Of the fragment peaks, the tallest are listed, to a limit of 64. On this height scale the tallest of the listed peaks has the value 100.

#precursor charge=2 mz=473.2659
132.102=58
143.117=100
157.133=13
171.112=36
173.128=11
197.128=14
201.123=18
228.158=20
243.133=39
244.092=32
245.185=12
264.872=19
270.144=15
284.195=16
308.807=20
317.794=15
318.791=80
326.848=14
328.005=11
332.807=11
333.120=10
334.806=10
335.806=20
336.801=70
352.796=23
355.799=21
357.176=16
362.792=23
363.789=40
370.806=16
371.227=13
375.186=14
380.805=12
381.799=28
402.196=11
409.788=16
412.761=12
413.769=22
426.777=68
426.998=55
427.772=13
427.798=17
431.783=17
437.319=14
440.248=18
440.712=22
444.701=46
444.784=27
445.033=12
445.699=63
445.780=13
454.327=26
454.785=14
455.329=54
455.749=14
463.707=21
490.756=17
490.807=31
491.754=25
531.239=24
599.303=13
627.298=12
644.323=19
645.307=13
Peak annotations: y1 132.102; y3 375.186; b2 171.112; b3 284.195; b4 371.227; y2-H2O 243.133; y3-H2O 357.176; y6-H2O 644.323; y6-NH3 645.307; b5-H2O 440.248; a2 143.117; SSLN internal 402.196
Peptide matches:
  GLISSLNEI 99%
Modified residues: none
Elemental formula: C41H72N10O15
Explained intensity: 22%
Cleavages seen: 5 of 8
Species: Homo sapiens

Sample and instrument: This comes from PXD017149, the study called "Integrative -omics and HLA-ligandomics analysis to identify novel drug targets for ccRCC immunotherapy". Source organism: Homo sapiens. Sample details: material: tumor tissue; clinical group: clear cell renal cell carcinoma; extract: HLA class I peptides (W6/32 immunoprecipitation). The experiment did not involve protease digestion of the sample. Data were collected with HCD fragmentation on LTQ Orbitrap.